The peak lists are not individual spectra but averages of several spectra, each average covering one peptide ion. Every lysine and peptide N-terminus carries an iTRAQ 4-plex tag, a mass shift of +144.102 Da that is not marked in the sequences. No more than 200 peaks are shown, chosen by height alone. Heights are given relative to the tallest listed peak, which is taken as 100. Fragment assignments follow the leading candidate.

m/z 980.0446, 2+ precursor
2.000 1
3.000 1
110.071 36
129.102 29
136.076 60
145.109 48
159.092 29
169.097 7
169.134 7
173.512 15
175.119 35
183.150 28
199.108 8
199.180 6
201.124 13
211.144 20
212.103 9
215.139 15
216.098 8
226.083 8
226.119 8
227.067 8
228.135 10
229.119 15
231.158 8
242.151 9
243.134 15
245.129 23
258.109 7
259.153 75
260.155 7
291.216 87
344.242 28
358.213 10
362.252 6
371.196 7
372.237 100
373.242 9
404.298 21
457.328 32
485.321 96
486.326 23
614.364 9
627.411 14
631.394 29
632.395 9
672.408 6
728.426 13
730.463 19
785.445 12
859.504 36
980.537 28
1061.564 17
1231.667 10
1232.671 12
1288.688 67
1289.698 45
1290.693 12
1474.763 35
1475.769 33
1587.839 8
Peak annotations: 175.119 y1 +R, 631.394 y5, 730.463 y6 +V, 859.504 y7 +E, 1061.564 y9 +SD, 1231.667 y11 +GI, 1288.688 y12 +G, 1474.763 y13 +W, 259.153 b1 +N, 372.237 b2 +I, 485.321 b3 +L, 728.426 b5 +WG, 785.445 b6 +G, 614.364 y5-NH3, 231.158 a1, 344.242 a2, 457.328 a3, 201.124 internal IS, 228.135 internal GGI, 229.119 internal EV, 245.129 internal PF, 358.213 internal PFI, 159.092 imm(W), 145.109 whole tag, 260.155 b1 13C, 373.242 b2 13C, 486.326 b3 13C, 632.395 y5 13C, 1232.671 y11 13C, 1289.698 y12 13C, 1290.693 y12 13C2, 1475.769 y13 13C
Possible peptides:
* NILWGGISDEVPFIVR - 0.99
Modifications: only the fixed ones
Elemental formula: C89[13C]3H143N22[15N]O24
Calculated mass: 1958.0747 Da
Residues whose order the peaks leave open: S8-D9, P12-V15

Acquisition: The biological material was derived from Plasmodium falciparum. Fragment ions were generated by HCD.